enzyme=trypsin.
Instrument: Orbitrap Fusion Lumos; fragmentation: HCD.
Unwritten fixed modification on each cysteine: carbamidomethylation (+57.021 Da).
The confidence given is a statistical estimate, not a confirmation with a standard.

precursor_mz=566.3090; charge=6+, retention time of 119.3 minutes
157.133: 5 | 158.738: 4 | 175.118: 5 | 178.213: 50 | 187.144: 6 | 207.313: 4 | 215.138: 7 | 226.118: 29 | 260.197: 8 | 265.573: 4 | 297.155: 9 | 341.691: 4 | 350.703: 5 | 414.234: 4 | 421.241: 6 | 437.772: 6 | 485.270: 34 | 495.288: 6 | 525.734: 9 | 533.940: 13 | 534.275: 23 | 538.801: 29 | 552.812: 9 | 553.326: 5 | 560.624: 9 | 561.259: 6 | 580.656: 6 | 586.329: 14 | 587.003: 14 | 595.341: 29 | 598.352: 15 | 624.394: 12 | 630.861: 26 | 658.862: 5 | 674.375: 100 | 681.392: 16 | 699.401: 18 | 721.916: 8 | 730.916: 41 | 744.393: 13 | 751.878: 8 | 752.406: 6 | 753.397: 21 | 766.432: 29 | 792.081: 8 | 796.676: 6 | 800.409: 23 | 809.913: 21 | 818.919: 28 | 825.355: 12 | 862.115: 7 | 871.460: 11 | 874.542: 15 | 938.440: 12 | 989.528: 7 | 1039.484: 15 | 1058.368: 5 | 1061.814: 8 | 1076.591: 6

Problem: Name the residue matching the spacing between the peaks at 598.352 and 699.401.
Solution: With a residue mass of 101.048, threonine (T) matches the gap of 101.049.

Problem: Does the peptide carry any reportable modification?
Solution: No.

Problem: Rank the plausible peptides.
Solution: KVADALTLAVGHVDDMPQALSALSDLHAHKLR
Estimated probability: 0.99
Lower-ranked matches: none

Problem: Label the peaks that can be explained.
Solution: 175.118 (y1) | 187.144 (internal LT-CO) | 215.138 (internal LT) | 226.118 (internal PQ) | 297.155 (internal PQA) | 341.691 (b7-NH3++) | 414.234 (b4) | 437.772 (y7++) | 485.270 (b5) | 495.288 (y8++) | 538.801 (y9++) | 586.329 (y16+++) | 595.341 (y10++) | 598.352 (b6) | 624.394 (y5) | 630.861 (y11++) | 674.375 (y12++) | 681.392 (b7-H2O) | 699.401 (b7) | 721.916 (y13-H2O++) | 730.916 (y13++) | 744.393 (b15-H2O++) | 753.397 (b15++) | 766.432 (y14++) | 809.913 (b16-H2O++) | 818.919 (b16++) | 874.542 (y7) | 1076.591 (y9)

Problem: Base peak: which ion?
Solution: The m/z 674.375 peak is y12++, meaning the last 12 residues (SALSDLHAHKLR), charge 2+.